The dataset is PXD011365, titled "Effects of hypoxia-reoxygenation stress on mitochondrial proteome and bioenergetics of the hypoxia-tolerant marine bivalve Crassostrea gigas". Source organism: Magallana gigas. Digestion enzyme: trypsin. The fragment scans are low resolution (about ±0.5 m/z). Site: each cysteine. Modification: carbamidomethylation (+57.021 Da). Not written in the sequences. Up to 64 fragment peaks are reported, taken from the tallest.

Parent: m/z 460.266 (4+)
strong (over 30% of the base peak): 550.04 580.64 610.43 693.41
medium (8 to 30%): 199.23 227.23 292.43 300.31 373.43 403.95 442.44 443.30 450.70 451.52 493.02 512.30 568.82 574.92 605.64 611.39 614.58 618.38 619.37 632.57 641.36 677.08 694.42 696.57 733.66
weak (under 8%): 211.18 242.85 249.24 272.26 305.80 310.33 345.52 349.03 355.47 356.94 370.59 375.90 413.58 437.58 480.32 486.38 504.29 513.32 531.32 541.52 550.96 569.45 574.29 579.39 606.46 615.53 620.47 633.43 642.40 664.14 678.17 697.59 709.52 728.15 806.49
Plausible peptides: {"VFHGAVENCKPLLILK": "99%"}
Mods: only the fixed ones
Chemical formula: C85H140N22O21S
Theoretical neutral mass: 1837.0284 Da
Order not fixed by the main ion series: F2-H3, G4-A5, C9-K10, I14-K16
Assignments: 373.43 -> y3; 486.38 -> y4; 300.31 -> y5²⁺; 696.57 -> y6; 493.02 -> y8²⁺; 550.04 -> y9²⁺; 614.58 -> y10²⁺; 664.14 -> y11²⁺; 728.15 -> y13²⁺; 580.64 -> y15³⁺; 512.30 -> b5; 677.08 -> b12²⁺; 733.66 -> b13²⁺; 513.32 -> b5+i; 697.59 -> y6+i